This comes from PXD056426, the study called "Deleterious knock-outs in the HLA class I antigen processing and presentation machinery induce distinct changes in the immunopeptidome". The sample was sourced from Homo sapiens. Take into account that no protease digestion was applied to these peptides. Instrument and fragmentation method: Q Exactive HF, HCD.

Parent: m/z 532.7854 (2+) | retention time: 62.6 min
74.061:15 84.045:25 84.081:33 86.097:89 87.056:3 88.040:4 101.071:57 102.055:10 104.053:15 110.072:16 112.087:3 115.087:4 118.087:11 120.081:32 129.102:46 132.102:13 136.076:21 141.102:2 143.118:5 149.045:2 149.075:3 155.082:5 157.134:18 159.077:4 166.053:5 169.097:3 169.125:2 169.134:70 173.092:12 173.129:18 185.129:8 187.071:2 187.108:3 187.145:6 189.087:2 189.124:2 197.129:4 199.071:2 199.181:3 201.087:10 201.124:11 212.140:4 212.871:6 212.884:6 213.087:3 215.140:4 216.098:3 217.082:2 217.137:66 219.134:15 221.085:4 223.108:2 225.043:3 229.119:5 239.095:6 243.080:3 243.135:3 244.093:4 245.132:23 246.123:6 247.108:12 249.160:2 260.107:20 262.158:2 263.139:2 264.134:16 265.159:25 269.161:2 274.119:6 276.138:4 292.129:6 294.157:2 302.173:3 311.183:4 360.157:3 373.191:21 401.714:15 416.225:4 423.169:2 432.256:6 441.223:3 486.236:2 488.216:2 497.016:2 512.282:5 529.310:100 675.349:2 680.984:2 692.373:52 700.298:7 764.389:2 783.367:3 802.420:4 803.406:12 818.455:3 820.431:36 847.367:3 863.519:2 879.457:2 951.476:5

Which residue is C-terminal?
L/I, leucine or isoleucine.

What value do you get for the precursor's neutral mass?
1063.556 Da, i.e. (m/z − 1.00728) × 2.

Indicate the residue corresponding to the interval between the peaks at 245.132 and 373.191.
Subtraction gives 128.059, which matches the residue mass of glutamine (Q) (128.059).

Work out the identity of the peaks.
132.102 [y1 +L], 219.134 [y2 +S], 432.256 [y4 +GR], 529.310 [y5 +P], 265.159 [y5²⁺], 692.373 [y6 +Y], 820.431 [y7 +Q], 951.476 [y8 +M], 245.132 [b2 +LM], 373.191 [b3 +Q], 201.124 [y2-H2O], 512.282 [y5-NH3], 675.349 [y6-NH3], 802.420 [y7-H2O], 803.406 [y7-NH3], 401.714 [y7-H2O²⁺], 217.137 [a2], 155.082 [internal PG], 260.107 [internal MQ], 264.134 [internal QY-CO], 292.129 [internal QY], 311.183 [internal PGR], 423.169 [internal MQY], 84.045 [immonium Q-NH3], 86.097 [immonium L/I], 101.071 [immonium Q], 104.053 [immonium M], 112.087 [immonium R-NH3], 136.076 [immonium Y]

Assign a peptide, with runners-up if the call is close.
1) LMQYPGRSL, probability 99%